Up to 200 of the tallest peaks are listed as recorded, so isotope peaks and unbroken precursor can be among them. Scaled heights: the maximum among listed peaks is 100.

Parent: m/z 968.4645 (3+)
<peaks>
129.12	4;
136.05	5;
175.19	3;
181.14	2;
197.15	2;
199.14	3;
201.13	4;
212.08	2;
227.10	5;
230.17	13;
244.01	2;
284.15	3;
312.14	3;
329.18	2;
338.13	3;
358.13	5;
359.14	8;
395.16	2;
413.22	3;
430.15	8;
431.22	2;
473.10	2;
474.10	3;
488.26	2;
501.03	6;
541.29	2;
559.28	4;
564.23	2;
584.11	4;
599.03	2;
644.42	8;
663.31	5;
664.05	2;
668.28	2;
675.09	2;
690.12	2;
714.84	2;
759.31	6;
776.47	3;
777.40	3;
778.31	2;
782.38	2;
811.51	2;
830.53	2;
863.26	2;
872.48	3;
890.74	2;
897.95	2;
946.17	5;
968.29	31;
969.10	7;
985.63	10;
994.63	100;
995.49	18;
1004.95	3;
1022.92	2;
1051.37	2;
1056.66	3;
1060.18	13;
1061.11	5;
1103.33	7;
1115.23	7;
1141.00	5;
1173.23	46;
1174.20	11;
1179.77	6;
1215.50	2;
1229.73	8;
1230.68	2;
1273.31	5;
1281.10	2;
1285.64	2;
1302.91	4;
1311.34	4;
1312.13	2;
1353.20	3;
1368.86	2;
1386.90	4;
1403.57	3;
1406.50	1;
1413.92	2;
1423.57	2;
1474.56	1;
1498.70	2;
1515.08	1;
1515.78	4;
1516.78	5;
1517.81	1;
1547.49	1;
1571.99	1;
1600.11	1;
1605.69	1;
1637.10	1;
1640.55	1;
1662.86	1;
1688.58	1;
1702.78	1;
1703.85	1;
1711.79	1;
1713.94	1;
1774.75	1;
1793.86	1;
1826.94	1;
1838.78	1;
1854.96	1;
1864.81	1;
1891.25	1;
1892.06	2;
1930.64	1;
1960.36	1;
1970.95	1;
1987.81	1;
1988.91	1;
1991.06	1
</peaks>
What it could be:
  TQEAEPEMPPYDETTQALIDAAQKAR (prob. 99%)
Explained intensity: 48% | Cleavages seen: 15 of 25 | Residues the ladder does not order: T1-Q2, P6-E7, P10-D12, T15-Q16, I19-D20, A21-A25
Fragment annotation:
136.05,immonium Y
175.19,y(1)
212.08,b(2)-H2O
230.17,b(2)
359.14,b(3)
413.22,b(4)-NH3
430.15,b(4)
431.22,b(4) 13C
541.29,b(5)-H2O
559.28,b(5)
644.42,y(6)
872.48,y(8)
946.17,y(17)^2
985.63,y(9)
994.63,y(18)^2
1056.66,y(10)
1060.18,y(19)^2
1173.23,y(21)^2
1285.64,y(12)
1386.90,y(13)
1515.78,y(14)

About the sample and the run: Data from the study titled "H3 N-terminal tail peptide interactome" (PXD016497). The biological source of the sample is Xenopus laevis. Recorded for this sample: material: egg extract; extract: biotinylated H3.3 N-terminal tail peptide pull-down, streptavidin beads. Proteolytic enzyme: trypsin. Instrument used: Orbitrap Fusion. Fragmentation used: HCD. The fragment scans are low resolution (about ±0.5 m/z).